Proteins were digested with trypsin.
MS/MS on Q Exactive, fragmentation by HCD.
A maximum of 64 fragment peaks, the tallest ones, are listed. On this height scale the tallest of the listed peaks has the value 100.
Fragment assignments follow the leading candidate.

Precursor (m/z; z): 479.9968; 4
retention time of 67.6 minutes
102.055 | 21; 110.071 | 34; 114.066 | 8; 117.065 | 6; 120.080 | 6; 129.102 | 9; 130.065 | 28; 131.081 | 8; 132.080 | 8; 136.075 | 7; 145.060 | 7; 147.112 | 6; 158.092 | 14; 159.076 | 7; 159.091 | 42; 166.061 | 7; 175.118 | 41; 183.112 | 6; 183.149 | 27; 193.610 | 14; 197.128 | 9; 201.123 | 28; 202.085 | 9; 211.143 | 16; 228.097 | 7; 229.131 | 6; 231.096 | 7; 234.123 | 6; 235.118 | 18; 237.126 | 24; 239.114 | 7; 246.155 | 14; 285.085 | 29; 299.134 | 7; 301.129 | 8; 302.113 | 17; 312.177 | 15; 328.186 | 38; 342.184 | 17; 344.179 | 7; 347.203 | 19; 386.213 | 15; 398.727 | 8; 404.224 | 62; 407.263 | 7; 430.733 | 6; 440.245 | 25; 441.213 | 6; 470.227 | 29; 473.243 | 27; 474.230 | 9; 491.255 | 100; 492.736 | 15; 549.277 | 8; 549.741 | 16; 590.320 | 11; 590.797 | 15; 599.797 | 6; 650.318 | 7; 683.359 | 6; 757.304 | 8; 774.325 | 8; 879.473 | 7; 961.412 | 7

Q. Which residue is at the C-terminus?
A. R, that is, arginine.

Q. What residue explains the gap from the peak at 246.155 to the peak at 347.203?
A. The gap amounts to 101.048; the matching residue is threonine (T) at residue mass 101.048.

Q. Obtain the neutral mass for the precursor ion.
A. 1915.958 Da, found by subtracting 1.00728 from the m/z and multiplying the difference by 4.

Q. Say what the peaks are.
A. 175.118 -> y1+ +R | 246.155 -> y2+ +A | 347.203 -> y3+ +T | 404.224 -> y4+ +G | 491.255 -> y5+ +S | 590.320 -> y6+ +V | 302.113 -> b2+ +WD | 774.325 -> b6+ | 492.736 -> b8++ +PI | 549.277 -> b9++ +I | 599.797 -> b10++ +T | 158.092 -> y1-NH3+ | 229.131 -> y2-NH3+ | 386.213 -> y4-H2O+ | 193.610 -> y4-H2O++ | 473.243 -> y5-H2O+ | 474.230 -> y5-NH3+ | 237.126 -> y5-H2O++ | 590.797 -> b10-H2O++ | 117.065 -> internal-SG-CO | 131.081 -> internal-GT-CO | 145.060 -> internal-SG | 159.076 -> internal-GT | 183.149 -> internal-PI-CO | 211.143 -> internal-PI | 231.096 -> internal-TE | 235.118 -> internal-PH | 239.114 -> internal-HT | 344.179 -> internal-ITE | 683.359 -> internal-PHTHPI | 102.055 -> immonium E | 110.071 -> immonium H | 159.091 -> immonium W

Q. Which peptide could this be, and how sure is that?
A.
* WDPHTHPIITEVSGTAR, probability 99%

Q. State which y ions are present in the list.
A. y1, y2, y3, y4, y5 and y6.

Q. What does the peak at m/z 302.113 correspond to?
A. m/z 302.113: b2+, the first 2 residues (WD), charge 1+.